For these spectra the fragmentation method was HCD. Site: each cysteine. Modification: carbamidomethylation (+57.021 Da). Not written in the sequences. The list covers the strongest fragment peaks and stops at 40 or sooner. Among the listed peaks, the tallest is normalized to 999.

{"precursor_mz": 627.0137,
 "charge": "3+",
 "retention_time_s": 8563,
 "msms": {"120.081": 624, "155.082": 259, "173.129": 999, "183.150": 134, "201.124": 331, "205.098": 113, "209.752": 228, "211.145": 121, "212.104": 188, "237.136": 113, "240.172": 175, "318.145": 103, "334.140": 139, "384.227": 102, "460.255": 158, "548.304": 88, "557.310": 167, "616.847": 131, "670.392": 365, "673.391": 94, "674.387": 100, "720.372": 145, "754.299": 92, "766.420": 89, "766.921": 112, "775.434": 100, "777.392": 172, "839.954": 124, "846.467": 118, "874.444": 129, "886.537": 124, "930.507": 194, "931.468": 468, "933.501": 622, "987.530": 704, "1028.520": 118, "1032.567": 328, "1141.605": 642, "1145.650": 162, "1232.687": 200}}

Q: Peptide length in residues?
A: Length: 17 residues.

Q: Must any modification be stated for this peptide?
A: None.

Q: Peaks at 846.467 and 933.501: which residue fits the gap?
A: The distance between the peaks is 87.034, which fits the residue mass of serine (S), 87.032.

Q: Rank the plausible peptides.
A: SLFGELSLVSATLEERK [very strong]

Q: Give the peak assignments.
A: 173.129 a2, 120.081 F immonium, 933.501 y8, 201.124 b2, 1032.567 y9, 1232.687 y11, 1145.650 y10, 334.140 int(FGE), 616.847 y11 2+, 839.954 y15 2+, 846.467 y7, 205.098 int(FG), 766.921 y14 2+ 13C, 775.434 y6, 674.387 y5, 673.391 y12 2+, 766.420 y14 2+

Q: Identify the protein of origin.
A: Biliverdin reductase A (BLVRA, P53004), residues 178 to 194.